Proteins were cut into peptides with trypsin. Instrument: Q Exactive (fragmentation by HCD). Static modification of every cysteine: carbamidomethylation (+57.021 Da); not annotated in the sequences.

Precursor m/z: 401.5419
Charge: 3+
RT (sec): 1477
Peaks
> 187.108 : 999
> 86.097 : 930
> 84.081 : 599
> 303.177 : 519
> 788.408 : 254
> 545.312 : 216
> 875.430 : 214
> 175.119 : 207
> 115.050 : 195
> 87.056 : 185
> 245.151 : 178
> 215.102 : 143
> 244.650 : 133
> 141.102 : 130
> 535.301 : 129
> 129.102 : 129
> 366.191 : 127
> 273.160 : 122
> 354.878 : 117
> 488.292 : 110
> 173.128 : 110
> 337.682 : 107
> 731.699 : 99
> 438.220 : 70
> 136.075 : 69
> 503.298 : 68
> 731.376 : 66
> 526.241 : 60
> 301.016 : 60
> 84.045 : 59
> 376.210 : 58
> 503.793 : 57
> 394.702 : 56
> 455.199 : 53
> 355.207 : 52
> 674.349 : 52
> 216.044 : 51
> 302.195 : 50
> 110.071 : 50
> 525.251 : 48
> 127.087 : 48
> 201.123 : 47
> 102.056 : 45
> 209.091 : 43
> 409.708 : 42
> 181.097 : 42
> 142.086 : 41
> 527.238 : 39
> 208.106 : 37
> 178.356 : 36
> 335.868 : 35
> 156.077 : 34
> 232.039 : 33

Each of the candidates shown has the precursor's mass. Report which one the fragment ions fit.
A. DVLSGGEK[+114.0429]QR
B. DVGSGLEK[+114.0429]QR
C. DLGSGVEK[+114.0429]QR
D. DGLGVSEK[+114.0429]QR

A fits best. The matched b and y ions number 13 for A, 7 for B, 6 for C and 6 for D.

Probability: 99%
Matched peaks: 175.119: y1, 303.177: y2, 545.312: y3, 273.160: y3++, 674.349: y4, 337.682: y4++, 731.376: y5, 366.191: y5++, 788.408: y6, 394.702: y6++, 875.430: y7, 438.220: y7++, 215.102: b2, 187.108: a2, 87.056: int GG-CO, 115.050: int GG, 173.128: int LS-CO, 201.123: int LS, 84.045: immonium E-H2O, 86.097: immonium L/I, 102.056: immonium E